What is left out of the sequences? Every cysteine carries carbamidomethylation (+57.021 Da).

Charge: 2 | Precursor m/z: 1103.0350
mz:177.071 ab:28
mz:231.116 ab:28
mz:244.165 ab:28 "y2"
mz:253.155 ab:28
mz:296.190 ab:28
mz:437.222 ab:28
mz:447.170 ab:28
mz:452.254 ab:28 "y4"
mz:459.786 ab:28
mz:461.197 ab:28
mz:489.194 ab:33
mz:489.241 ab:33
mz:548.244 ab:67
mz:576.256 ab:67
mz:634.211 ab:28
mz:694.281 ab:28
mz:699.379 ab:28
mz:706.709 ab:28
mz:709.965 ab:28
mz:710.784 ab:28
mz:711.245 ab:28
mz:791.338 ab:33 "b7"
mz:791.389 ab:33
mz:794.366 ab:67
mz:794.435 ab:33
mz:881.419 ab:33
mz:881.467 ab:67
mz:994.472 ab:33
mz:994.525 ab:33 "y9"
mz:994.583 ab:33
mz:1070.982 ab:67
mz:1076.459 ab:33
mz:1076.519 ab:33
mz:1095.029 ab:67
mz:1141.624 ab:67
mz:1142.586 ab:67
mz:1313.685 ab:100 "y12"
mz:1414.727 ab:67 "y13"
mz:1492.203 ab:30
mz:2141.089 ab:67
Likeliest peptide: M[Oxidation]SNNISQTTAFISDINHAPK
Match probability: 0.90
Formula: C93H149N27O33S; Mass error: +1.0 ppm; Matched intensity: 18%; Bonds covered: 5 of 19; Observed mass: 2204.055 Da

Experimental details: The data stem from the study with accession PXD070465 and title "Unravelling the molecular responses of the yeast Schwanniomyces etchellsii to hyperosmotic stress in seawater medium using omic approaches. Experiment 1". Conditions of this sample: organism: Schwanniomyces etchellsii; strain: CECT 11406; material: yeast cells. The proteins were cleaved with trypsin. Source instrument: TripleTOF 6600+.